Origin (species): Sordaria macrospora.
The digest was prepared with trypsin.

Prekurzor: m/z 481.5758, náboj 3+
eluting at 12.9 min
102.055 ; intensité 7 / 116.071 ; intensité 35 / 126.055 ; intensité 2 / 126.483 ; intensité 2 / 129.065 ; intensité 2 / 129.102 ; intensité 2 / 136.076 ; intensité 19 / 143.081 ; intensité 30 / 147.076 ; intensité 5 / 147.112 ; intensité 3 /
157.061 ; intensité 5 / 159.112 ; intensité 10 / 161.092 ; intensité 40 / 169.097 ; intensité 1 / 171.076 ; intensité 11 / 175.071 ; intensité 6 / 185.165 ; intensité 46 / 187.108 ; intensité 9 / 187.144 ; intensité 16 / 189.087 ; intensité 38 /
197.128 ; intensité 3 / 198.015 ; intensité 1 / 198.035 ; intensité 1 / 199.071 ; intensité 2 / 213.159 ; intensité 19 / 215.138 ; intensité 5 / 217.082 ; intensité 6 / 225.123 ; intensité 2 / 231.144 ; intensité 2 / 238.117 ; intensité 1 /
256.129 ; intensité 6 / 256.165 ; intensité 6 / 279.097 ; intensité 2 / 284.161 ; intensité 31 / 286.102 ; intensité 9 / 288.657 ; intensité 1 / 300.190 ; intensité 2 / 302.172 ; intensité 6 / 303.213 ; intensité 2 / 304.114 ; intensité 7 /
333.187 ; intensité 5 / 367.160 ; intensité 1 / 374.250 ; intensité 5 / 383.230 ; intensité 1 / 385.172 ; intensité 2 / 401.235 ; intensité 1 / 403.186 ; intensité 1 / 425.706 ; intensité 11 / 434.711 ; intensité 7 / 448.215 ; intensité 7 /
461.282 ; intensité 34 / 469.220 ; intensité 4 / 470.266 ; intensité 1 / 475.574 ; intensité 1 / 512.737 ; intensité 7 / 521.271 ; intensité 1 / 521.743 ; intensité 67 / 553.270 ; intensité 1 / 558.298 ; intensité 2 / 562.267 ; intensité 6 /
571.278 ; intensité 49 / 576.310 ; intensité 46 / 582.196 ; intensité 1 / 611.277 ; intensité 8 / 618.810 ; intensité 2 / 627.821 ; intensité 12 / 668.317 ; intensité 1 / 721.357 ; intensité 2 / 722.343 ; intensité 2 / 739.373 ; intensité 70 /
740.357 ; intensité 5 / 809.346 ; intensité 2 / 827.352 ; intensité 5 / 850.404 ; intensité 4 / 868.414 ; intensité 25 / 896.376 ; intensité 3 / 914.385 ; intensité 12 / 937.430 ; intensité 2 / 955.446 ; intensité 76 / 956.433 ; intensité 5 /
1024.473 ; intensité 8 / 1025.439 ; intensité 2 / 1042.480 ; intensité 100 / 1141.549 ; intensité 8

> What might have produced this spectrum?
STIVSSEYDSARK 99%

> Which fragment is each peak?
y9 at 1042.480, y8 at 955.446, y6 at 739.373, y9++ at 521.743, y10++ at 571.278, internal IV-CO at 185.165, y5 at 576.310, a2 at 161.092, b2 at 189.087, y4 at 461.282, b3-H2O at 284.161, y7 at 868.414, internal IV at 213.159, immonium Y at 136.076, internal TI-CO at 187.144, y11++ at 627.821, b2-H2O at 171.076, y7-H2O++ at 425.706, internal VS-CO at 159.112, internal VS at 187.108, internal SSE-H2O at 286.102, y9-H2O at 1024.473, y10 at 1141.549, internal SSE at 304.114, y9-H2O++ at 512.737, immonium E at 102.055, y7++ at 434.711, internal SE at 217.082, internal SS at 175.071, b3 at 302.172, y10-H2O++ at 562.267, internal TI at 215.138, internal SS-CO at 147.076, internal SS-H2O at 157.061, y3 at 374.250, y8-H2O++ at 469.220, y7-H2O at 850.404, y1 at 147.112, internal TI-H2O at 197.128, y6-H2O at 721.357, internal IVS at 300.190, y8-H2O at 937.430, y6-NH3 at 722.343, y4++ at 231.144, y11-H2O++ at 618.810, internal SE-H2O at 199.071, y2 at 303.213, y5-H2O at 558.298, internal YD at 279.097, y1-H2O at 129.102, parent-H2O+++ at 475.574, internal VS-H2O at 169.097, b4-H2O at 383.230, y5++ at 288.657, b4 at 401.235, b5-H2O at 470.266

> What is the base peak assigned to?
m/z 1042.480 = y9; the last 9 residues (SSEYDSARK), charge 1+.

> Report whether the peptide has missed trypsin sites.
Missed cleavage count: 1; located after R12.

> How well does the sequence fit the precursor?
By calculation the m/z is 481.5756, which means an error of +0.5 ppm.

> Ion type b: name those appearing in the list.
b2, b3 and b4.